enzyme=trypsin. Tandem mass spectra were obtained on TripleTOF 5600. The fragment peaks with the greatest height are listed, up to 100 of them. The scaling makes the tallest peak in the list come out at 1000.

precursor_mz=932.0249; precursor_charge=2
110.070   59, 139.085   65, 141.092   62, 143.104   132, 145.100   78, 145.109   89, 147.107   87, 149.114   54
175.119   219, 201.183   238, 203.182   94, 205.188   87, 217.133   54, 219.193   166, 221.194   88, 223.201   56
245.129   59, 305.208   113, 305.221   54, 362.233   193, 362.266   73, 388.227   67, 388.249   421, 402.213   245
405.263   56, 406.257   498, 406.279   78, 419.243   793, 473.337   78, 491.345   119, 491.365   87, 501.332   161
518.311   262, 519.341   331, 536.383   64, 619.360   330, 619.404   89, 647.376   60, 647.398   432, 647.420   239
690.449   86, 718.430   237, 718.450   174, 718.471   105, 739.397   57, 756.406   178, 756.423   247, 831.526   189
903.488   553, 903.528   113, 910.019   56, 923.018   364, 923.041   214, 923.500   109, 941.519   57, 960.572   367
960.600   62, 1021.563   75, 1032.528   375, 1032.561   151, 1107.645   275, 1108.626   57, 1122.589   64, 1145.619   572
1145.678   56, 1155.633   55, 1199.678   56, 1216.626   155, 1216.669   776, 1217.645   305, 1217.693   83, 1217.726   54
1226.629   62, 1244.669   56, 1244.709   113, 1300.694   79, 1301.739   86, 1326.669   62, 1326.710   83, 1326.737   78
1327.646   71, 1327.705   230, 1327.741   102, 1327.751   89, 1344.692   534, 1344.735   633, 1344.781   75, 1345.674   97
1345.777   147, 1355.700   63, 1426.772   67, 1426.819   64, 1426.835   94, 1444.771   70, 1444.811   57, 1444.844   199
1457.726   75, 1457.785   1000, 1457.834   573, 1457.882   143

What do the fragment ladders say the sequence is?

Precursor: m/z 932.0249; charge: 2+; neutral mass: 1862.035 Da.

Beginning at water plus a proton (19.018), read the y ions from the C-terminus:
y1 175.119: +156.101 = R
y3 419.243: +244.124 = a gap (could be F + P, or L/I + M, in either order)
y4 518.311: +99.068 = V
y5 619.360: +101.049 = T
y6 756.423: +137.063 = H
y7 903.488: +147.065 = F
y8 1032.528: +129.040 = E
y9 1145.619: +113.091 = L/I
y? 1457.785: +312.166 = residues not identified by this step
Remaining mass between the last y ion and MH+: 405.26 = T with the terminal +304.21

Reading the b ions from the N-terminus, with a proton (1.007) as the start:
b1 406.257: +405.250 = T with the terminal +304.21
b2 519.341: +113.084 = L/I
b3 647.398: +128.057 = Q
b4 718.450: +71.052 = A
b5 831.526: +113.076 = L/I
b6 960.572: +129.046 = E
b7 1107.645: +147.073 = F
b8 1244.709: +137.064 = H
b10 1444.811: +200.102 = a gap (could be L/I + S, or T + V, in either order)
Delta (MH+ - H2O - last b): 400.22 = residues not identified by this step

So far the sequence reads [+304.2054]-TLQALEFHTV{244.124}R, with masses in place of the unread parts. I and L are not distinguished.

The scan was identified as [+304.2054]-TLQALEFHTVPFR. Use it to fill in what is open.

244.124: PF, 244.121 by calculation
Calculated mass 1862.036 Da; observed 1862.035 Da.

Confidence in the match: 99%
Matched peaks: 1457.785 y12 | 419.243 y3 | 1145.619 y9 | 903.488 y7 | 1344.692 y11 | 406.257 b1 | 647.398 b3 | 1032.528 y8 | 960.572 b6 | 923.018 prec-H2O^2 | 519.341 b2 | 619.360 y5 | 1107.645 b7 | 518.311 y4 | 756.423 y6 | 402.213 y3-NH3 | 1327.705 y11-NH3 | 175.119 y1 | 831.526 b5 | 718.450 b4 | 501.332 b2-H2O | 1216.626 y10 | 491.345 a2 | 1244.709 b8 | 923.500 prec-NH3^2 | 1327.741 b9-H2O | 619.404 a3 | 690.449 a4 | 1326.710 y11-H2O | 1426.819 b10-H2O | 110.070 H immonium | 245.129 PF internal | 739.397 y6-NH3 | 1444.811 b10 | 217.133 PF-CO internal